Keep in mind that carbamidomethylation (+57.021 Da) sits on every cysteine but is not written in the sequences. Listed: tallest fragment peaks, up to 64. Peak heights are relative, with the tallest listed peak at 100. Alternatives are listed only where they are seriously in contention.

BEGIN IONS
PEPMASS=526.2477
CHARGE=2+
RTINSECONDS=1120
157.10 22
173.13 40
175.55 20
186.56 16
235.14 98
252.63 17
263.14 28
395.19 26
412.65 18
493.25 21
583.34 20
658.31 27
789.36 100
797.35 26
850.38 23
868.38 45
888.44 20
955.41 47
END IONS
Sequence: YVMSHETGK
Certainty: fairly confident
PTMs: none; Elemental formula: C45H70N12O15S; Calculated mass: 1050.4804 Da; Cleavages seen: 3 of 8; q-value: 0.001; Protein match: Putative L-lysine 2,3-aminomutase aq_1632 (aq_1632, O67554); Neutral mass: 1050.481 Da; Residues whose order the peaks leave open: S4-K9
Interpreted peaks: {"y_6": 658.31, "y_7": 789.36, "y_7(2+)": 395.19, "y_8": 888.44, "b_2": 263.14, "a_2": 235.14}

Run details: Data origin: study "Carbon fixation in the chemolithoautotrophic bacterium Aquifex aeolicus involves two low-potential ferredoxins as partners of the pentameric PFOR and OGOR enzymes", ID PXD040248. Taxon: Aquifex aeolicus. Conditions of this sample: strain: VF5; material: cells; medium: SME mineral medium with thiosulfate under H2/CO2; time: late exponential phase; extract: total protein extract (5% SDS), S-Trap digestion. The proteins underwent trypsin digestion. Measured on Q Exactive (HCD).